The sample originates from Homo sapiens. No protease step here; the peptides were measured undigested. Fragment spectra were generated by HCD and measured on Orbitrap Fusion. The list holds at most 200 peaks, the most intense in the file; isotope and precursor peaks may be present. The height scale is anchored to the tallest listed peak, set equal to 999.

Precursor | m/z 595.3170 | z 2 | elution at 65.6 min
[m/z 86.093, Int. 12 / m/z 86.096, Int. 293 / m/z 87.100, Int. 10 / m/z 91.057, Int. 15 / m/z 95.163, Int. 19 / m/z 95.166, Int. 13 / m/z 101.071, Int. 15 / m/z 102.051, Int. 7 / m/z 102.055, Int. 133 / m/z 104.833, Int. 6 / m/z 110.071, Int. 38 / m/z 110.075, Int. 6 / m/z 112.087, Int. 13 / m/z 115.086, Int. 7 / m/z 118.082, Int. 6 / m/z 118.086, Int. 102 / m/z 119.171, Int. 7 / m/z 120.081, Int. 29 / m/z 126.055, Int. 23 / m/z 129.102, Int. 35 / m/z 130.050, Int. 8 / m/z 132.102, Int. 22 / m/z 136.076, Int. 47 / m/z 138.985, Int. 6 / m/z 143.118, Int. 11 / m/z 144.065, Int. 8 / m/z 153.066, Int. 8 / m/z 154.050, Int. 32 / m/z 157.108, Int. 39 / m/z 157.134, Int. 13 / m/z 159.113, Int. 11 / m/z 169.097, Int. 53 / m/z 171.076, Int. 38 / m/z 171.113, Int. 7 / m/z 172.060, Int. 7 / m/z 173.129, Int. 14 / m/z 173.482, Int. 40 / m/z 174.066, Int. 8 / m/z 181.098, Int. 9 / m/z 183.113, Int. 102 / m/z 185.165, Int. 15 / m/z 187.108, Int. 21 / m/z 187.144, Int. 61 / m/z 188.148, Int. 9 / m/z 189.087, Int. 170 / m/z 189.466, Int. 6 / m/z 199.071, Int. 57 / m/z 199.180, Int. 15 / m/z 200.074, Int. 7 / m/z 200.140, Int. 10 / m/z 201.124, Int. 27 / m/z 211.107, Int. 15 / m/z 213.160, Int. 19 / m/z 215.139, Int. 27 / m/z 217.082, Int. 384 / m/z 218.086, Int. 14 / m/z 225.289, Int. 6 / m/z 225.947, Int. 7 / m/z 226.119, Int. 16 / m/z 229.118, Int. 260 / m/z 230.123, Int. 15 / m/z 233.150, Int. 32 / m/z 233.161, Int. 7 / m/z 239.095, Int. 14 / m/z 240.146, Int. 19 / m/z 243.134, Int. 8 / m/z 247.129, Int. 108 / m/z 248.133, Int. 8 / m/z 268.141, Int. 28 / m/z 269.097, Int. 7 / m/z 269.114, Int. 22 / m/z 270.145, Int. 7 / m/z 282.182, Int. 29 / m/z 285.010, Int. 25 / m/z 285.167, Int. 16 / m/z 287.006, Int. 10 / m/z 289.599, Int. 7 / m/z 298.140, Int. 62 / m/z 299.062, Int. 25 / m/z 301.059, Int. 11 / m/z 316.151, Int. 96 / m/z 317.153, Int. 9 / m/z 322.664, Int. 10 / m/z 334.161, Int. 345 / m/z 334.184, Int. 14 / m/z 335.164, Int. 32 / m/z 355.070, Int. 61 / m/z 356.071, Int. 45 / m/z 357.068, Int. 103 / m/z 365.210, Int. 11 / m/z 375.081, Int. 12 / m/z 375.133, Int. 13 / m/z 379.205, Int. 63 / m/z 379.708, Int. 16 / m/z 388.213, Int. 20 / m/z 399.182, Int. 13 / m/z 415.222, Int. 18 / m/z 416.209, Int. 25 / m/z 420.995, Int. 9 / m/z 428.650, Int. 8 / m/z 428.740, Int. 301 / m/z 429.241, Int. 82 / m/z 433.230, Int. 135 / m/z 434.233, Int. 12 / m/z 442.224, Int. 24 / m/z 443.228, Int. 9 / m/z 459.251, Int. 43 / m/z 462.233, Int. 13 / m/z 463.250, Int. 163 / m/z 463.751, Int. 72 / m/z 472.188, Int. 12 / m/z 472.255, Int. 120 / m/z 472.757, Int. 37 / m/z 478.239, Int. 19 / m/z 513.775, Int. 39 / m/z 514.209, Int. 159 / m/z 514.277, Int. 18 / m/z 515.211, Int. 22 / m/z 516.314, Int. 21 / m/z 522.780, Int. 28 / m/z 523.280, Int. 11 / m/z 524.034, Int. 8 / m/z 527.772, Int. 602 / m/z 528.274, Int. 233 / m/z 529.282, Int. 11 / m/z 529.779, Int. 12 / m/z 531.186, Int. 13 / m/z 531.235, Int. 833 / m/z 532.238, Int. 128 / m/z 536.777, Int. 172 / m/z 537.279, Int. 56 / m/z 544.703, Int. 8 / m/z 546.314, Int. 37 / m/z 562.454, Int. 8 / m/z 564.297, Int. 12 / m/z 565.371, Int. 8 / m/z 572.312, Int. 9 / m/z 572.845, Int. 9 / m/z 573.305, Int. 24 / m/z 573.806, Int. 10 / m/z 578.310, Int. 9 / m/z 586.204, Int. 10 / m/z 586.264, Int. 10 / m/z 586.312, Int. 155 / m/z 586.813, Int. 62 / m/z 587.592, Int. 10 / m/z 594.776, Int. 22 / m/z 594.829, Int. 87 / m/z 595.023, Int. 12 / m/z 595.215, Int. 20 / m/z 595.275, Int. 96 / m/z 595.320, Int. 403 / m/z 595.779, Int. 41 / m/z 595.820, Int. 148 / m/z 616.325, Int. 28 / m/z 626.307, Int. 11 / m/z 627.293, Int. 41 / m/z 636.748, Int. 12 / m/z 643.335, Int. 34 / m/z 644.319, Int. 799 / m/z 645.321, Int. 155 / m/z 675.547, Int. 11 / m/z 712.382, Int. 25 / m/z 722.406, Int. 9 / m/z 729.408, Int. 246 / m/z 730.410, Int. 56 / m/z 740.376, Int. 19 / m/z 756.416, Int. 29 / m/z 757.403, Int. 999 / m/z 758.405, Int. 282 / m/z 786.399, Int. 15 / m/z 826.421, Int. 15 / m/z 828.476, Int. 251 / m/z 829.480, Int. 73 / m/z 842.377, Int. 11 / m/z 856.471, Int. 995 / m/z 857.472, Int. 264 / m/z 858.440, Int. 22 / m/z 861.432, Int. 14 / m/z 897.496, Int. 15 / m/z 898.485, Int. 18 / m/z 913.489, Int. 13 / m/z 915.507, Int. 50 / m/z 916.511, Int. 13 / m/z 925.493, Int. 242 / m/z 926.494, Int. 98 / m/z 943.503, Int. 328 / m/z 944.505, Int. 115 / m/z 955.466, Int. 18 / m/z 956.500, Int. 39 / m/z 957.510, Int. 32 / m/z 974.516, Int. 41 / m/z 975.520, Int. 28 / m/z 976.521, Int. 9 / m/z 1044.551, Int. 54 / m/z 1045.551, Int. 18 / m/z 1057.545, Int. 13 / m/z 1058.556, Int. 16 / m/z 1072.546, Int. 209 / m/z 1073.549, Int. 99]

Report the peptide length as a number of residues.
Its length is 10 residues.

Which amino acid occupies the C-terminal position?
It is valine (V).

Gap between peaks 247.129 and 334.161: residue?
Observed difference: 87.032. Matching residue: serine (S). Residue mass: 87.032.

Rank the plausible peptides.
RQMDIIVSEV
Probability: 0.99
Lower-ranked matches: n/a

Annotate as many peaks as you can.
86.096	imm L/I
87.100	imm L/I isotope
101.071	imm Q
102.055	imm E
112.087	imm R-NH3
118.086	y1
159.113	internal-VS-CO
169.097	internal-VS-H2O
185.165	internal-IV-CO
187.108	internal-VS
189.087	internal-SE-CO
199.071	internal-SE-H2O
200.074	internal-SE-H2O isotope
213.160	internal-IV
217.082	internal-SE
218.086	internal-SE isotope
229.118	y2-H2O
230.123	y2-H2O isotope
247.129	y2
248.133	y2 isotope
268.141	b2-NH3
285.167	b2
316.151	y3-H2O
317.153	y3-H2O isotope
322.664	b5++
334.161	y3
335.164	y3 isotope
375.133	internal-QMD
379.205	b6++
379.708	b6++ isotope
388.213	a3
399.182	b3-NH3
415.222	y4-H2O
416.209	b3
428.740	b7++
429.241	b7++ isotope
433.230	y4
434.233	y4 isotope
463.250	b8-H2O++
463.751	b8-H2O++ isotope
472.255	b8++
472.757	b8++ isotope
514.209	b4-NH3
515.211	b4-NH3 isotope
527.772	b9-H2O++
528.274	b9-H2O++ isotope
531.235	b4
532.238	b4 isotope
536.777	b9++
537.279	b9++ isotope
546.314	y5
586.312	p-H2O++
586.813	p-H2O++ isotope
595.320	p++
595.820	p++ isotope
616.325	a5
626.307	b5-H2O
627.293	b5-NH3
644.319	b5
645.321	b5 isotope
729.408	a6
730.410	a6 isotope
740.376	b6-NH3
756.416	y7-H2O
757.403	b6
758.405	b6 isotope
828.476	a7
829.480	a7 isotope
856.471	b7
857.472	b7 isotope
915.507	a8
916.511	a8 isotope
925.493	b8-H2O
926.494	b8-H2O isotope
943.503	b8
944.505	b8 isotope
1044.551	a9
1045.551	a9 isotope
1072.546	b9
1073.549	b9 isotope

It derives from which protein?
DNA-directed RNA polymerase II subunit RPB2 (POLR2B, P30876), residues 592 to 601.